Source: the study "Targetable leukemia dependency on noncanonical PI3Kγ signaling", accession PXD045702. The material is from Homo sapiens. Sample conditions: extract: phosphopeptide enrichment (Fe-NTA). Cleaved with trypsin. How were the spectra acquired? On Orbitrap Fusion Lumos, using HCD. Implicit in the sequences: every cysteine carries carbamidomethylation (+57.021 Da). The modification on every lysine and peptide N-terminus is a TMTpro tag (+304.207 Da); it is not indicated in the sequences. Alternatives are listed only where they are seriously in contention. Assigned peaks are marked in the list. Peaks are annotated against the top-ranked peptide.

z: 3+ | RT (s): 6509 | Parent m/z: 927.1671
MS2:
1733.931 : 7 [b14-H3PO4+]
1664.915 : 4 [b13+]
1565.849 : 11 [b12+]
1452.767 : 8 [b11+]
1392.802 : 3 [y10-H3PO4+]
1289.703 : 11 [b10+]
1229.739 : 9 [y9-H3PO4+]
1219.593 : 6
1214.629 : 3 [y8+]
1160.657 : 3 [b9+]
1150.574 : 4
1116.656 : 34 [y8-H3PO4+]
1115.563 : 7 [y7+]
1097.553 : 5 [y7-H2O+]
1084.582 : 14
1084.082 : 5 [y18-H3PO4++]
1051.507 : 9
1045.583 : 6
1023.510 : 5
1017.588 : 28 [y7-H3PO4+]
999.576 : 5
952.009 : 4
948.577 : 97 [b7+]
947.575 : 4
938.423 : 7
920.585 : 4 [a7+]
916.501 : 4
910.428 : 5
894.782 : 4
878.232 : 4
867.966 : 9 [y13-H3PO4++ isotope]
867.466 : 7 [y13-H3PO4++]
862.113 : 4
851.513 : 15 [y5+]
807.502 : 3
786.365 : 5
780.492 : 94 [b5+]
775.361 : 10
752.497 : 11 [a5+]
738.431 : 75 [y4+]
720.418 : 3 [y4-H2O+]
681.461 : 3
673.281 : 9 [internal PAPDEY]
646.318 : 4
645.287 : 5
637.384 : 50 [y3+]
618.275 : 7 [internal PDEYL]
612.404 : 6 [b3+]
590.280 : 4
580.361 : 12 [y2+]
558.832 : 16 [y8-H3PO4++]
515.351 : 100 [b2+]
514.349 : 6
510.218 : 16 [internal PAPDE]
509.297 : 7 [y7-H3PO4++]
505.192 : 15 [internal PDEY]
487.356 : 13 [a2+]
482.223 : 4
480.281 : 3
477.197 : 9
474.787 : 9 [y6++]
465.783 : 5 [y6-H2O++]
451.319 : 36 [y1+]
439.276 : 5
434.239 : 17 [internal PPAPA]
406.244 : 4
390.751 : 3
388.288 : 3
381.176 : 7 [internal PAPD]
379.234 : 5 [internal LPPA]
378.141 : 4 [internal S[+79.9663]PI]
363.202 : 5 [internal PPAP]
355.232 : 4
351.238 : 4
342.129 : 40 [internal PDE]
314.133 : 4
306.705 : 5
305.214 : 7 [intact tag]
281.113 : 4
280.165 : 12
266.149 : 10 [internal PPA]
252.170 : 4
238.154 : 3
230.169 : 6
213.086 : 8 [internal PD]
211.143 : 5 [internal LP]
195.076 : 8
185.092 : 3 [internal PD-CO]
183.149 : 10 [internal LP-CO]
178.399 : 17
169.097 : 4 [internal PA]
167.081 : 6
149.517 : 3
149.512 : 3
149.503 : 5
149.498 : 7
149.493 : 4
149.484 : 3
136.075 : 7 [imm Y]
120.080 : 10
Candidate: PLPPAPAPDEYLVS[+79.9663]PITGEK 99%
Mods: phosphorylation on S14; Elemental formula: C113[13C]14H202N23[15N]4O39P; Matched intensity: 77%; Cleavages seen: 15 of 19; Protein's organism: Homo sapiens; Order not shown by the fragments: P1-L2, P4-A5, P6-A7, P8-D9